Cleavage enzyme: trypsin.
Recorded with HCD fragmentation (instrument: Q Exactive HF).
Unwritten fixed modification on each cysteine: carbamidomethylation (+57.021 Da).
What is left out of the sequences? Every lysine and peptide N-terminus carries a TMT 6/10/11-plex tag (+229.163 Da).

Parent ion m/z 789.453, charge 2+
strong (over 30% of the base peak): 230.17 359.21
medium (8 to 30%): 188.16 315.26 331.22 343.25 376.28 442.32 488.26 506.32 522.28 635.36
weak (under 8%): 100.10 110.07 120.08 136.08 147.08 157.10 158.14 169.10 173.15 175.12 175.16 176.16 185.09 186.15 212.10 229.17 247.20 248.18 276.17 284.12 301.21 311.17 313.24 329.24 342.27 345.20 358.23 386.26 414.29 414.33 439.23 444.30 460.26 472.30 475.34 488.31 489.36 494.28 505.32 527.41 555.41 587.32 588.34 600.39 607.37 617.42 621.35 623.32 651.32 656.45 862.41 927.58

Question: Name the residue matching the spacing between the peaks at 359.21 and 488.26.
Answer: It works out to 129.05, which fits glutamate (E) (residue mass 129.04).

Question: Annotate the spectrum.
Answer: 376.28: y1, 489.36: y2, 617.42: y3, 927.58: y6, 359.21: b1, 488.26: b2, 651.32: b3, 862.41: b5, 600.39: y3-NH3, 331.22: a1, 460.26: a2, 623.32: a3, 311.17: internal PNV, 439.23: internal PNVQ, 136.08: Imm-Y, 230.17: intact tag

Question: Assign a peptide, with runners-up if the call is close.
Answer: EEYPNVQIK
Match confidence: almost certain, 99%